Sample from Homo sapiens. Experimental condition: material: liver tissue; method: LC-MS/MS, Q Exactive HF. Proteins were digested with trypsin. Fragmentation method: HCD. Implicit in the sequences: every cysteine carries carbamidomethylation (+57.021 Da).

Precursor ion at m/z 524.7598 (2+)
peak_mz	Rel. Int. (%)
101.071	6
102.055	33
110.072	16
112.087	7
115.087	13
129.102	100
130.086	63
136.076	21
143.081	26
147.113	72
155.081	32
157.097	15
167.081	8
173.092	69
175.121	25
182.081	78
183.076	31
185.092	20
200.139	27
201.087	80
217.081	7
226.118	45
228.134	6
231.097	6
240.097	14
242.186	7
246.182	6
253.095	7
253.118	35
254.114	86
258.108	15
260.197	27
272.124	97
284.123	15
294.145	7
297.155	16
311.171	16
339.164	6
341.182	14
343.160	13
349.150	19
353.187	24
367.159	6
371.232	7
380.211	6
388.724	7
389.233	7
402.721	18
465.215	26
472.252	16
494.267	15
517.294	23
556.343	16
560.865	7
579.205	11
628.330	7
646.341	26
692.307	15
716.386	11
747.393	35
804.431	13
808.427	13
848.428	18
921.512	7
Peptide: EATTEQQ[+0.9840]LK (confidence 80%); EATTEQ[+0.9840]QLK (confidence 15%)
From protein: Betaine--homocysteine S-methyltransferase 1 (BHMT, Q93088); Position in protein: 387-395; Measured neutral mass: 1047.505 Da
Peak annotations, assuming the first:
m/z 101.071: Q immonium
m/z 102.055: a1+
m/z 129.102: y1-H2O+
m/z 130.086: y1-NH3+
m/z 147.113: y1+
m/z 173.092: a2+
m/z 183.076: b2-H2O+
m/z 201.087: b2+
m/z 242.186: y2-H2O+
m/z 260.197: y2+
m/z 284.123: b3-H2O+
m/z 371.232: y3-H2O+
m/z 389.233: y3+
m/z 517.294: y4+
m/z 628.330: y5-H2O+
m/z 646.341: y5+
m/z 747.393: y6+
m/z 848.428: y7+